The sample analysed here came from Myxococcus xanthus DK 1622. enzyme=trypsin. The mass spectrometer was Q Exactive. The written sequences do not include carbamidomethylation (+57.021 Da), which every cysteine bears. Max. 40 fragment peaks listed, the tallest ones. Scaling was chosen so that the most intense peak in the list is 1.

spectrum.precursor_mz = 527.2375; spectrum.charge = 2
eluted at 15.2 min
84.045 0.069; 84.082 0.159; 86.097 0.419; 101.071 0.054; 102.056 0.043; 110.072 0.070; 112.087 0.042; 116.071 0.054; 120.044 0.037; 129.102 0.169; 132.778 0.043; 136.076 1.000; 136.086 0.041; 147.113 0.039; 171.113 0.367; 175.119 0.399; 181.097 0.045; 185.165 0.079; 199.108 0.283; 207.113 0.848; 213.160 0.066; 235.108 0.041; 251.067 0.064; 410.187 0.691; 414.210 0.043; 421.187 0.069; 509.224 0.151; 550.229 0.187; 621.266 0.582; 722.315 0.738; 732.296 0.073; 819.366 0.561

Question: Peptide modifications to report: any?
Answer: No modification to report.

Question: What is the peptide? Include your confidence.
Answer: AYPTAEMDR [0.99]

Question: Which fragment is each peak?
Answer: 175.119 (y1+), 421.187 (y3+), 550.229 (y4+), 621.266 (y5+), 722.315 (y6+), 819.366 (y7+), 410.187 (y7++), 235.108 (b2+), 207.113 (a2+), 171.113 (PT-CO internal), 181.097 (PT-H2O internal), 199.108 (PT internal), 84.045 (imm(E-H2O)), 102.056 (imm(E)), 112.087 (imm(R-NH3)), 136.076 (imm(Y))

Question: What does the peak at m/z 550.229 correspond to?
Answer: m/z 550.229 is y4+: the last 4 residues (EMDR), charge 1+.

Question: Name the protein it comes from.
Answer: Lipoprotein (MXAN_5848, Q1D038), residues 254 to 262.

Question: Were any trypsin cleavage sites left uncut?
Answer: None.

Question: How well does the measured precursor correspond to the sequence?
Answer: Theory gives m/z 527.2371; the error is then +0.7 ppm.